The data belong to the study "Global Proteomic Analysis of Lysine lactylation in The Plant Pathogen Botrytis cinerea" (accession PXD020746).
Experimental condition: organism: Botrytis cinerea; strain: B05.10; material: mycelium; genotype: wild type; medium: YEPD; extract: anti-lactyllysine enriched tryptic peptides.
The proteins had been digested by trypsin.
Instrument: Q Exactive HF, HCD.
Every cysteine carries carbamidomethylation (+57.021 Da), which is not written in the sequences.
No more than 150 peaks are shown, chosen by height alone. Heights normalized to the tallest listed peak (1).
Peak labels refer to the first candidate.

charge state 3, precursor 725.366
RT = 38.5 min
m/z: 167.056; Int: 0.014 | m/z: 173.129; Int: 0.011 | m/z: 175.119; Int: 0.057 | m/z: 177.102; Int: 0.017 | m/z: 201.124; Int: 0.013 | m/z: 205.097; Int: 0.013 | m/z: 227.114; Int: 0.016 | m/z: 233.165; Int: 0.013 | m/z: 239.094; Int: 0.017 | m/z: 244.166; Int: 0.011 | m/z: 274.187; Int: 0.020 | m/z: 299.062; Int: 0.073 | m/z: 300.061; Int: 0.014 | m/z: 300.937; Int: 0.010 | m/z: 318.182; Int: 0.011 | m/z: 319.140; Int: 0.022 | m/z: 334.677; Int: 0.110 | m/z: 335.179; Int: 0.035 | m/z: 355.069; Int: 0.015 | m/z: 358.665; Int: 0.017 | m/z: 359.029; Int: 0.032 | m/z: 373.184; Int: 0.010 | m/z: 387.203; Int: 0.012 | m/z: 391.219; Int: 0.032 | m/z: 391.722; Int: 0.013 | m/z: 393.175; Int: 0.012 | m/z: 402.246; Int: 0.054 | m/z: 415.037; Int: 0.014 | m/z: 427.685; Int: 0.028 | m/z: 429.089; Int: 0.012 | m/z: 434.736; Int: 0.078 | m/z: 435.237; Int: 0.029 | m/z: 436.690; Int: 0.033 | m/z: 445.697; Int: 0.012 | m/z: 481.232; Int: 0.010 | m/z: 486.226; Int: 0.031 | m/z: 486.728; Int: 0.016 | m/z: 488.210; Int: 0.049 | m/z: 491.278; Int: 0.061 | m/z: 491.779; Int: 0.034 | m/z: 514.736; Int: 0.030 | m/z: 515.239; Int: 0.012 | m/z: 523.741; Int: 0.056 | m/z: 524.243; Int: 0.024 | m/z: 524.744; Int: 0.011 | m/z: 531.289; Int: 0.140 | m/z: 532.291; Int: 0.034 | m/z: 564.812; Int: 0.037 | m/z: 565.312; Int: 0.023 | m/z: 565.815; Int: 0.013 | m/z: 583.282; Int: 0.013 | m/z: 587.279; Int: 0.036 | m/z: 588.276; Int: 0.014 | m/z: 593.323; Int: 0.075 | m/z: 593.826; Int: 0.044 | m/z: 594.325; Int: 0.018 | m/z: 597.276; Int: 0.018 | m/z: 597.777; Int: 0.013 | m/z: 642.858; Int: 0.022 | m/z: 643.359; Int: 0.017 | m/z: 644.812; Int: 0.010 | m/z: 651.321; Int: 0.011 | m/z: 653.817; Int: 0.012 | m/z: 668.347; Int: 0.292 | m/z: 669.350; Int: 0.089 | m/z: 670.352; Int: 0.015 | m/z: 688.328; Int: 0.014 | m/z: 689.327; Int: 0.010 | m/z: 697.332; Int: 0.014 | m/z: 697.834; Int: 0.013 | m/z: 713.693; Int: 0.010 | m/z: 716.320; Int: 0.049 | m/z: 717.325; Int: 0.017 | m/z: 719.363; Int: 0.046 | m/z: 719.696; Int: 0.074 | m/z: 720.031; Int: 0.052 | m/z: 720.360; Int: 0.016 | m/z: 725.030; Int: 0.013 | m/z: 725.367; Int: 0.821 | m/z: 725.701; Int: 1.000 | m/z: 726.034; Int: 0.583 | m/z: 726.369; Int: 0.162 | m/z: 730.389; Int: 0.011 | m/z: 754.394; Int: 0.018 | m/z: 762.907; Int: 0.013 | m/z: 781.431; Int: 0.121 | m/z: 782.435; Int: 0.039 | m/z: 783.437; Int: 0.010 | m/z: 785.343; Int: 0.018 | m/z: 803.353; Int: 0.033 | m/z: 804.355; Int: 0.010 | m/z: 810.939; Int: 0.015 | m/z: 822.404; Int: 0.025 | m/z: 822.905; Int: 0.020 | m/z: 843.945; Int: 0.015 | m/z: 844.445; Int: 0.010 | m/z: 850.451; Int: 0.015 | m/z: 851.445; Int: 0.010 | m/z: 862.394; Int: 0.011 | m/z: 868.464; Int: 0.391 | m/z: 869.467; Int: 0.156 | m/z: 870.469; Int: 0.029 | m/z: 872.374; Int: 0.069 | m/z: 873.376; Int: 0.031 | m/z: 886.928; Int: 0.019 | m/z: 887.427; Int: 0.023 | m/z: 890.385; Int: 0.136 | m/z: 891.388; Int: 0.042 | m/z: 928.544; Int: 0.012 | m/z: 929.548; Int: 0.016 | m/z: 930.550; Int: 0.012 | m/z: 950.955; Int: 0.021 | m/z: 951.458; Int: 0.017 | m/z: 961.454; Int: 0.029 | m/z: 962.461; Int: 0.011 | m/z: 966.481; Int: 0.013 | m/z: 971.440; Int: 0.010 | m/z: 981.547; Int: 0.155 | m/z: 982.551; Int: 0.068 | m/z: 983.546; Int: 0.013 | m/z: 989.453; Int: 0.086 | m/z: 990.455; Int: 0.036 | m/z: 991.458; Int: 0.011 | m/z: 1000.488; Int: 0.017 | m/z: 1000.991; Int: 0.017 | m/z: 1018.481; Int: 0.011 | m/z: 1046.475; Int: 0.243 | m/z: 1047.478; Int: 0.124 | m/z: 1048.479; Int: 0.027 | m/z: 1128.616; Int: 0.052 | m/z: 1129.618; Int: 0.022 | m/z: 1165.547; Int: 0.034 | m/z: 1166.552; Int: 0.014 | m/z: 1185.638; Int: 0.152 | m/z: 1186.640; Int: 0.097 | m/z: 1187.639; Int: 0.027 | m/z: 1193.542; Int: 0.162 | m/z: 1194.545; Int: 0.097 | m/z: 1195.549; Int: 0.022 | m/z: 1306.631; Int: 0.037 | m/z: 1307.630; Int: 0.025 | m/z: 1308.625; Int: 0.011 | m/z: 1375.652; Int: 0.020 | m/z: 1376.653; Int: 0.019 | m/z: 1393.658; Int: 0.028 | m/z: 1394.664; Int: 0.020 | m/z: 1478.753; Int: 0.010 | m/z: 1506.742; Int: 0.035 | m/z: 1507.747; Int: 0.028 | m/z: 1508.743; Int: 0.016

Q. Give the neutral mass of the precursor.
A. It is 2173.076 Da, since (m/z − 1.00728) × 3 gives that value.

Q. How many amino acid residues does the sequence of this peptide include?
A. It contains 19 residues.

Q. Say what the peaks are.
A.
mz,ion
725.701,parent^3+i
725.367,parent^3
726.034,parent^3+2i
868.464,y7
668.347,y5
1046.475,b10
726.369,parent^3+3i
1193.542,b11
869.467,y7+i
981.547,y8
1185.638,y10
531.289,y4
890.385,b8
1047.478,b10+i
781.431,y6
334.677,y5^2
1194.545,b11+i
1186.640,y10+i
669.350,y5+i
989.453,b9
434.736,y7^2
593.323,y10^2
719.696,parent-NH3^3
872.374,b8-H2O
982.551,y8+i
491.278,y8^2
175.119,y1
523.741,b10^2
402.246,y3
1128.616,y9
720.031,parent-NH3^3+i
488.210,b4
716.320,b6
719.363,parent-H2O^3
593.826,y10^2+i
891.388,b8+i
782.435,y6+i
564.812,y9^2
1306.631,b12
990.455,b9+i
587.279,b5
335.179,y5^2+i
1506.742,b14
1165.547,a11
491.779,y8^2+i
532.291,y4+i
436.690,b8-H2O^2
803.353,b7
391.219,y6^2
873.376,b8-H2O+i
486.226,b9-H2O^2
514.736,b10-H2O^2
961.454,a9
435.237,y7^2+i
870.469,y7+2i
1393.658,b13
1507.747,b14+i
1048.479,b10+2i
1187.639,y10+2i
822.404,b15^2
1307.630,b12+i
524.243,b10^2+i
565.312,y9^2+i
887.427,b16^2+i
1129.618,y9+i
642.858,y11^2
1195.549,b11+2i
950.955,b17^2
1375.652,b13-H2O
822.905,b15^2+i
1394.664,b13+i
274.187,y2
1376.653,b13-H2O+i
886.928,b16^2
785.343,b7-H2O
597.276,b11^2
594.325,y10^2+2i
643.359,y11^2+i
951.458,b17^2+i
358.665,b6^2
717.325,b6+i
1000.488,b18^2
1000.991,b18^2+i
177.102,GF-CO internal
1508.743,b14+2i
486.728,b9-H2O^2+i
227.114,b2-NH3
720.360,parent-NH3^3+2i
850.451,y7-H2O
843.945,y15^2
670.352,y5+2i
697.332,b13^2
688.328,b13-H2O^2
1166.552,a11+i
201.124,LS internal
205.097,GF internal
565.815,y9^2+2i
597.777,b11^2+i
697.834,b13^2+i
983.546,y8+2i
391.722,y6^2+i
393.175,b7-H2O^2
515.239,b10-H2O^2+i
445.697,b8^2
653.817,b12^2
1308.625,b12+2i
991.458,b9+2i
651.321,y5-NH3
173.129,LS-CO internal
1018.481,a10
318.182,GFL internal
524.744,b10^2+2i
862.394,a8
962.461,a9+i
644.812,b12-H2O^2
373.184,b3
844.445,y15^2+i
971.440,b9-H2O
783.437,y6+2i
804.355,b7+i
1478.753,a14

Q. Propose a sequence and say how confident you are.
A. SREDVESSVGFLSLHEQVR
Confidence: secure, 99%

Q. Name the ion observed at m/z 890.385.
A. The signal at m/z 890.385 is annotated b8: the first 8 residues (SREDVESS), charge 1+.

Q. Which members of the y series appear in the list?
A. y1, y2, y3, y4, y5, y6, y7, y8, y9, y10, y11 and y15.

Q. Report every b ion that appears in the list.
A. b3, b4, b5, b6, b7, b8, b9, b10, b11, b12, b13, b14, b15, b16, b17 and b18.

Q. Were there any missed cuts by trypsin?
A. 1: after R2.